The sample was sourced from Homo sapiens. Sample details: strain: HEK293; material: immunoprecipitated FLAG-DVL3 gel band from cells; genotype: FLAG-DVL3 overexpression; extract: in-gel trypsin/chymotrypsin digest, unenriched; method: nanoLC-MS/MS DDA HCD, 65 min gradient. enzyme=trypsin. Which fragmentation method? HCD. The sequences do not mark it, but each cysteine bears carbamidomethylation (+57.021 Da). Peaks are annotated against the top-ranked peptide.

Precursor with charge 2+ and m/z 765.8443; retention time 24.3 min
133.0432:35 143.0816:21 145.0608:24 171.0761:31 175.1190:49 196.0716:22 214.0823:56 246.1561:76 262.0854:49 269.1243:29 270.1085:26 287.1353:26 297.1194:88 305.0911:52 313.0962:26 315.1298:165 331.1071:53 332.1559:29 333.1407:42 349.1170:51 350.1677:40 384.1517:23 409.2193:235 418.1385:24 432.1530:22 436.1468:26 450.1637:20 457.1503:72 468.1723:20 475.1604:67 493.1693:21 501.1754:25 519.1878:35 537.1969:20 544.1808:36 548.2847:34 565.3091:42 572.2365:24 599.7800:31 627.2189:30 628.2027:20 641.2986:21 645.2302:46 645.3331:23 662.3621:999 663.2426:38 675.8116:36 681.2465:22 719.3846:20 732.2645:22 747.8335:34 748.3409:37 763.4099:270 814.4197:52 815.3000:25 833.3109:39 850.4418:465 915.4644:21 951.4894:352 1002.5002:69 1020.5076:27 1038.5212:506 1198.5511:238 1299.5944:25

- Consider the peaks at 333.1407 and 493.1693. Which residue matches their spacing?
  That is a gap of 160.0286, so it matches cysteine (C) with carbamidomethylation (residue mass 160.0306).

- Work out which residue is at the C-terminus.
  R, that is, arginine.

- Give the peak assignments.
  y1 +R 175.1190
y2 +A 246.1561
y3 +Y 409.2193
y5 +GV 565.3091
y6 +P 662.3621
y7 +T 763.4099
y8 +S 850.4418
y9 +T 951.4894
y10 +S 1038.5212
y11 +C 1198.5511
y11 2+ 599.7800
y12 +T 1299.5944
b2 +GS 145.0608
b4 +ST 333.1407
b5 +C 493.1693
b7 +ST 681.2465
y5-NH3 548.2847
y6-NH3 645.3331
y10-H2O 1020.5076
y12-H2O 2+ 641.2986
b3-H2O 214.0823
b4-H2O 315.1298
b5-H2O 475.1604
b7-H2O 663.2426
TC internal 262.0854
STC-H2O internal 331.1071
STC internal 349.1170
SSTC internal 436.1468
TCST internal 450.1637
C(cam) immonium 133.0432

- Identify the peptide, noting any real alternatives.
  GSSTCSTSTPGVYAR
ID confidence: very high